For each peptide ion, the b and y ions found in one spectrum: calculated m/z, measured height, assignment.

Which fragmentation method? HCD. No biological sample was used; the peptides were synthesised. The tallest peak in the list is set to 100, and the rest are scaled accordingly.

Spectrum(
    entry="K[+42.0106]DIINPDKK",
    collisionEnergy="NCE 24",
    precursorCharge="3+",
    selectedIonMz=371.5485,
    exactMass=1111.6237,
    moz=[138.108, 147.113, 244.147, 275.208, 286.140, 301.169, 357.711, 390.235, 399.224, 414.253, 471.766, 487.287, 512.308, 601.330, 626.351, 714.414],
    rel_int=[5, 4, 43, 21, 39, 5, 3, 11, 100, 5, 10, 70, 25, 17, 5, 8],
    ion=["y2(2+)", "y1", "y4(2+)", "y2", "b2", "y5(2+)", "y6(2+)", "y3", "b3", "y7(2+)", "y8(2+)", "y4", "b4", "y5", "b5", "y6"]
)

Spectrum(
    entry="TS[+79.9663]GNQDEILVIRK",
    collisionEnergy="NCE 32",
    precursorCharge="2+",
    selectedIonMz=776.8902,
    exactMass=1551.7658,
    moz=[147.113, 303.214, 416.298, 515.366, 614.356, 628.450, 642.867, 741.535, 870.577, 985.604, 1113.663, 1227.706, 1284.727],
    rel_int=[9, 42, 62, 69, 6, 100, 11, 54, 64, 88, 31, 9, 5],
    ion=["y1", "y2", "y3", "y4", "y10(2+)", "y5", "y11(2+)", "y6", "y7", "y8", "y9", "y10", "y11"]
)

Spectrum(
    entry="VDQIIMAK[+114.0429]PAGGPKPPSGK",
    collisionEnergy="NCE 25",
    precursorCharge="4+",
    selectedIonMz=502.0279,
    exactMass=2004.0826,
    moz=[147.113, 204.134, 215.103, 243.140, 331.522, 343.161, 388.219, 412.235, 412.735, 435.914, 448.253, 456.245, 479.594, 485.272, 496.780, 507.276, 517.289, 554.984, 569.329, 591.321, 597.670, 617.849, 636.012, 653.367, 700.370, 710.420, 718.888, 771.407, 775.430, 824.462, 831.972, 895.500, 992.552],
    rel_int=[3, 1, 16, 2, 4, 17, 1, 9, 2, 16, 3, 19, 44, 7, 100, 1, 21, 11, 11, 3, 13, 23, 50, 40, 5, 2, 58, 4, 46, 5, 16, 2, 17],
    ion=["y1", "y2", "b2", "y5(2+)", "y11(3+)", "b3", "y4", "y12(3+)", "y9(2+)", "y13(3+)", "y10(2+)", "b4", "y14(3+)", "y5", "y11(2+)", "b8(2+)", "y15(3+)", "y16(3+)", "b5", "b10(2+)", "y17(3+)", "y12(2+)", "y18(3+)", "y13(2+)", "b6", "y7", "y14(2+)", "b7", "y15(2+)", "y9", "y16(2+)", "y10", "y11"]
)

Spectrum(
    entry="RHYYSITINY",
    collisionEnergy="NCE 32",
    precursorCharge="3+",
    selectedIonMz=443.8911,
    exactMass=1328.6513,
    moz=[182.081, 294.167, 296.124, 310.651, 354.167, 410.709, 457.231, 461.233, 620.294, 707.326, 820.410, 921.458],
    rel_int=[100, 16, 12, 11, 45, 5, 22, 19, 33, 99, 41, 27],
    ion=["y1", "b2", "y2", "b4(2+)", "b5(2+)", "b6(2+)", "b3", "b7(2+)", "b4", "b5", "b6", "b7"]
)

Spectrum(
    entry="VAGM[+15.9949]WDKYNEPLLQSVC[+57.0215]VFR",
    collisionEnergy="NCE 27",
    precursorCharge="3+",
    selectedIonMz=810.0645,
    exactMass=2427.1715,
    moz=[171.113, 175.119, 228.134, 322.187, 340.681, 375.170, 421.256, 448.226, 504.768, 541.242, 561.249, 581.286, 605.763, 609.837, 654.290, 676.276, 680.355, 710.832, 767.387, 804.371, 831.403, 874.919, 876.959, 895.445, 934.472, 967.434, 1008.530, 1027.512, 1081.477, 1121.614, 1129.540, 1165.059, 1210.520, 1218.666, 1347.709, 1420.657, 1461.752, 1533.741, 1624.815],
    rel_int=[9, 7, 6, 10, 1, 10, 6, 3, 3, 3, 4, 28, 14, 33, 38, 6, 24, 15, 85, 5, 2, 2, 2, 100, 4, 7, 53, 3, 7, 12, 8, 2, 30, 26, 2, 7, 2, 3, 1],
    ion=["b2", "y1", "b3", "y2", "y5(2+)", "b4", "y3", "y7(2+)", "y8(2+)", "b9(2+)", "b5", "y4", "b10(2+)", "y10(2+)", "b11(2+)", "b6", "y5", "b12(2+)", "y6", "b7", "b14(2+)", "b15(2+)", "y14(2+)", "y7", "y15(2+)", "b8", "y8", "y16(2+)", "b9", "y9", "y18(2+)", "y19(2+)", "b10", "y10", "y11", "b12", "y12", "b13", "y13"]
)

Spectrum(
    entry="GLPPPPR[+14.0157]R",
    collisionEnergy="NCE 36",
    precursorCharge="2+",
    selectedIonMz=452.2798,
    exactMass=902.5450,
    moz=[171.113, 175.119, 268.166, 270.174, 318.701, 365.224, 367.227, 442.288, 539.341, 636.394, 733.447],
    rel_int=[5, 22, 4, 31, 89, 8, 100, 6, 34, 38, 10],
    ion=["b2", "y1", "b3", "y4(2+)", "y5(2+)", "b7(2+)", "y6(2+)", "y3", "y4", "y5", "y6"]
)

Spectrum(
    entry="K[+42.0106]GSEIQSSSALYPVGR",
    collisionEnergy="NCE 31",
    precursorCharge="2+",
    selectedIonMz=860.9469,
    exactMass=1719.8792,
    moz=[175.119, 228.134, 232.140, 315.166, 331.209, 428.262, 444.209, 557.293, 591.325, 685.352, 704.409, 772.384, 775.446, 859.416, 862.478, 949.510, 1017.485, 1036.542, 1130.569, 1164.601, 1277.685, 1293.632, 1406.727, 1493.759, 1550.781],
    rel_int=[6, 25, 12, 23, 3, 100, 27, 12, 38, 4, 13, 1, 12, 1, 18, 29, 2, 66, 3, 77, 29, 1, 7, 8, 7],
    ion=["y1", "b2", "y2", "b3", "y3", "y4", "b4", "b5", "y5", "b6", "y6", "b7", "y7", "b8", "y8", "y9", "b10", "y10", "b11", "y11", "y12", "b12", "y13", "y14", "y15"]
)

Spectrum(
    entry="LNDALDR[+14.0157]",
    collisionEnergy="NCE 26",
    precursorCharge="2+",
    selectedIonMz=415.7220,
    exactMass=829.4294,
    moz=[189.135, 228.134, 304.162, 343.161, 359.180, 414.198, 417.246, 488.283, 603.310, 717.353],
    rel_int=[22, 22, 17, 10, 2, 3, 41, 33, 97, 100],
    ion=["y1", "b2", "y2", "b3", "y6(2+)", "b4", "y3", "y4", "y5", "y6"]
)

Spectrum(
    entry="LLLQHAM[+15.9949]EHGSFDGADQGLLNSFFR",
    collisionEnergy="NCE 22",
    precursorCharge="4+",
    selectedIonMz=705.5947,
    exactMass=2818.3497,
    moz=[175.119, 227.175, 322.187, 392.211, 448.753, 469.256, 477.264, 541.293, 556.288, 580.267, 622.953, 623.296, 641.960, 670.331, 679.655, 717.349, 748.354, 776.864, 783.415, 812.383, 869.896, 896.499, 933.926, 934.440, 953.520, 962.436, 1018.978, 1075.520],
    rel_int=[4, 4, 8, 10, 4, 10, 4, 6, 19, 17, 13, 10, 52, 77, 12, 4, 4, 10, 63, 33, 23, 8, 15, 15, 19, 100, 44, 6],
    ion=["y1", "b2", "y2", "y6(2+)", "y7(2+)", "y3", "y8(2+)", "y9(2+)", "y4", "b16(3+)", "b17(3+)", "y17(3+)", "b18(3+)", "y5", "b19(3+)", "b20(3+)", "b13(2+)", "b14(2+)", "y6", "b15(2+)", "b16(2+)", "y7", "b17(2+)", "y17(2+)", "y8", "b18(2+)", "b19(2+)", "b20(2+)"]
)

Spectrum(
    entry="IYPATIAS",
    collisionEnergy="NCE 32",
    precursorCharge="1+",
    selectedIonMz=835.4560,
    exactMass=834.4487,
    moz=[177.087, 277.155, 290.171, 374.207, 391.219, 445.245, 546.292, 559.309, 659.376, 722.372, 730.413],
    rel_int=[7, 39, 5, 14, 7, 6, 31, 100, 12, 11, 5],
    ion=["y2", "b2", "y3", "b3", "y4", "b4", "b5", "y6", "b6", "y7", "b7"]
)

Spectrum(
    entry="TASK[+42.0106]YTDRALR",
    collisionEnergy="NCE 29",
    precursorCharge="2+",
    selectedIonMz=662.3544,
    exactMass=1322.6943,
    moz=[173.092, 175.119, 359.240, 430.230, 515.341, 532.796, 576.312, 611.831, 809.368, 1036.506, 1149.590],
    rel_int=[26, 82, 26, 8, 100, 7, 23, 8, 39, 7, 56],
    ion=["b2", "y1", "y3", "b4", "y4", "y8(2+)", "y9(2+)", "y10(2+)", "b7", "b9", "b10"]
)

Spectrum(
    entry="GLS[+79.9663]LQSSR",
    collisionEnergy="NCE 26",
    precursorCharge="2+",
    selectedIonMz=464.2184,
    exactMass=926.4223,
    moz=[171.113, 175.119, 239.124, 262.151, 295.666, 338.111, 349.183, 435.708, 477.242, 579.254, 590.326, 757.324],
    rel_int=[19, 5, 6, 9, 1, 15, 59, 2, 100, 1, 27, 54],
    ion=["b2", "y1", "y4(2+)", "y2", "y5(2+)", "b3", "y3", "y7(2+)", "y4", "b5", "y5", "y6"]
)